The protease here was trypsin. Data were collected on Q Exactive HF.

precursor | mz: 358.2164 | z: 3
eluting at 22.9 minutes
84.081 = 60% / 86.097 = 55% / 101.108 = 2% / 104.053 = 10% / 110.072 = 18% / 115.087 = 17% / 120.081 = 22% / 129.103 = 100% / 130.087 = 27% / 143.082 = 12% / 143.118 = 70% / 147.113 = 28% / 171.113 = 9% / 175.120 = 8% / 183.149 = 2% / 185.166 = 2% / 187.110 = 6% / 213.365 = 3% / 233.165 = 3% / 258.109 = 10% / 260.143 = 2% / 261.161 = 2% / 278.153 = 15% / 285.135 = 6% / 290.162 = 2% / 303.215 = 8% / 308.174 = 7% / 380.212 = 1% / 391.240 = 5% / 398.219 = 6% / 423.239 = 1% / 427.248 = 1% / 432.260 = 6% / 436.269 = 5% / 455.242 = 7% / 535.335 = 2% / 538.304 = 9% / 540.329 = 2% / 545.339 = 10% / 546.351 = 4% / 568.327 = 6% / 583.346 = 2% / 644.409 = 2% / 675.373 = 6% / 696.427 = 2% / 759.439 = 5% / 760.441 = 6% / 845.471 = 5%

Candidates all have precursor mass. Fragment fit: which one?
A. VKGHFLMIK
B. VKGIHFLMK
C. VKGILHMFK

VKGIHFLMK (B).

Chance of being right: 99%
Peak labels: y1 (147.113), y2 (278.153), y3 (391.240), y4 (538.304), y7 (845.471), y7 2+ (423.239), b5 (535.335), y1-H2O (129.103), y1-NH3 (130.087), y2-H2O (260.143), int(GIH) (308.174), int(IHF) (398.219), int(KGIH) (436.269), int(GIHF) (455.242), Imm-K-NH3 (84.081), Imm-L/I (86.097), Imm-K (101.108), Imm-M (104.053), Imm-H (110.072), Imm-F (120.081)